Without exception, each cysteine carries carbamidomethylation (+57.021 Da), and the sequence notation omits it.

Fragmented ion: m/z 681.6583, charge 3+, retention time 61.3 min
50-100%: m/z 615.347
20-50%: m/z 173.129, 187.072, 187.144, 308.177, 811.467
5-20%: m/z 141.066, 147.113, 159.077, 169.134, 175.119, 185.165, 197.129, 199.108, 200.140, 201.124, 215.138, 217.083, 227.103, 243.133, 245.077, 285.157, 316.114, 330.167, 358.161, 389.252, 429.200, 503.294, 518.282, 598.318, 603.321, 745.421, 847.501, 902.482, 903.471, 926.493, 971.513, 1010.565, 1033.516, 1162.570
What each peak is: 175.12: y_1, 389.25: y_3, 615.35: y_5, 308.18: y_5²⁺, 811.47: y_7, 926.49: y_8, 187.07: b_2, 316.11: b_3, 429.20: b_4, 598.32: y_5-NH3, 159.08: a_2, 169.13: internal-PV-CO, 187.14: internal-IT-CO, 197.13: internal-PV, 199.11: internal-PE-CO, 215.14: internal-IT, 217.08: internal-ED-CO, 227.10: internal-PE, 243.13: internal-EL, 245.08: internal-ED, 358.16: internal-DEL
Candidates, best first:
1) GEELMEDELADPVPEITR | fairly confident, 90%
Modifications: none; Monoisotopic mass: 2041.9514 Da; Precursor error: +0.8 ppm; Intensity explained: 70%; Bond coverage: 8 of 17; Observed mass: 2041.953 Da

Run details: Digestion enzyme: trypsin. The fragmentation method was HCD.